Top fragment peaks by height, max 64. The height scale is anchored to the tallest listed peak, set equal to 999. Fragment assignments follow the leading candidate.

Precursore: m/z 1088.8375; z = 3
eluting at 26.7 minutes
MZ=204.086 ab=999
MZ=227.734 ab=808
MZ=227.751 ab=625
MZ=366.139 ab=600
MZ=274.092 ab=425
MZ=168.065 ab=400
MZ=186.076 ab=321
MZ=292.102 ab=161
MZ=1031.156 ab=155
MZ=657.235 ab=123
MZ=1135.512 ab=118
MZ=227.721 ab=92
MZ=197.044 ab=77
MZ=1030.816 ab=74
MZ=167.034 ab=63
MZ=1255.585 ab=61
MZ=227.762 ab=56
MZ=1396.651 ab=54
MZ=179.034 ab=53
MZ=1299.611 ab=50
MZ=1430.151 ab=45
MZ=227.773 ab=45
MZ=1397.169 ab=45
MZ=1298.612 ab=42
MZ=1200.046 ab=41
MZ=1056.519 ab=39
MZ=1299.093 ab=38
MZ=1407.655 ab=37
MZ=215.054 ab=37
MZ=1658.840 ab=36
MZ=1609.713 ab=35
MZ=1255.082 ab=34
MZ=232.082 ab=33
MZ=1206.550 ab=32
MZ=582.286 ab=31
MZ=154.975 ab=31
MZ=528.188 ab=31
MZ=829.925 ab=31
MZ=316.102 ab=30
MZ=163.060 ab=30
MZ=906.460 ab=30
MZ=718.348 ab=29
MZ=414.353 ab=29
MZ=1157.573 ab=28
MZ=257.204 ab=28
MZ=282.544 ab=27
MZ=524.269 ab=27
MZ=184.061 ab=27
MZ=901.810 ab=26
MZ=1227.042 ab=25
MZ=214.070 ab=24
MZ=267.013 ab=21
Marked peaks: y7 718.348; y33^3 1030.816; y33^3+i 1031.156; y12 1135.512; y25^2 1206.550; y26^2 1255.082; y26^2+i 1255.585; y27^2 1298.612; y29^2 1396.651; y15 1407.655; y17 1609.713
First choice: SSPGGSPVSPAAPPLTDHSDGNTSGSSVGSQPSSR
Confidence in the match: 0.60

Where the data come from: Proteolysis: trypsin. How were the ions fragmented? By HCD.